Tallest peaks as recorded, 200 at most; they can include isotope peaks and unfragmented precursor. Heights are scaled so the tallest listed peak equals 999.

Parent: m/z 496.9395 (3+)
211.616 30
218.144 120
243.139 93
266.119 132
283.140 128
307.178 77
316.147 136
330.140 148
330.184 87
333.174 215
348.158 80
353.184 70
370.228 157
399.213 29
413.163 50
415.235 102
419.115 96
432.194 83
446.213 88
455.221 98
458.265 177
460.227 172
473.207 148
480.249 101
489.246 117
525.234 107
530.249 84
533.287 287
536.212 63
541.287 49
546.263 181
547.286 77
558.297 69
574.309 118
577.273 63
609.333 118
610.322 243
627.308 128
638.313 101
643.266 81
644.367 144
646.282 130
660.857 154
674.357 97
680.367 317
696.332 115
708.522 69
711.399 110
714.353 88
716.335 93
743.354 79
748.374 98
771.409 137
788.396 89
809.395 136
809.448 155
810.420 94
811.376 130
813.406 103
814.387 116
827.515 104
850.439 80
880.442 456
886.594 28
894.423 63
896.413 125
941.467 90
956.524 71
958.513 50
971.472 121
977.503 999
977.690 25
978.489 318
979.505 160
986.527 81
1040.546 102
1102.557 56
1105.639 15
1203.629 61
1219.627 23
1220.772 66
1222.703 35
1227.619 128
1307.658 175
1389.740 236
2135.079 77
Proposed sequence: VAVNKPAEFTVDAK (very strong)
Elemental formula: C67H109N17O21
Monoisotopic mass: 1487.7984 Da
Share of listed intensity explained: 34%
Bonds covered: 8 of 13
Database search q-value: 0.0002
Protein: Filamin-A (FLNA, P21333)
Protein positions: 687-700
Peptide ends: one end was not made by the enzyme
Residues whose order the peaks leave open: A2-V3, N4-K5, T10-V11, D12-K14
Peak labels:
333.17 y3
533.29 y5
680.37 y6
809.40 y7
880.44 y8
977.50 y9
489.25 y9++
1219.63 y11
610.32 y11++
1389.74 y13
809.45 b8
956.52 b9
316.15 y3-NH3
480.25 y9-H2O++
1040.55 b10-NH3

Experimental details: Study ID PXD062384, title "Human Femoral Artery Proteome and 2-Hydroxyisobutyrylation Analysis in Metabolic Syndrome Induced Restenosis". Organism(s): Homo sapiens. Proteolytic enzyme: trypsin. Tandem mass spectra were obtained on timsTOF Pro. Multiply charged fragments may be listed at their singly charged m/z, since the data were charge-deconvoluted.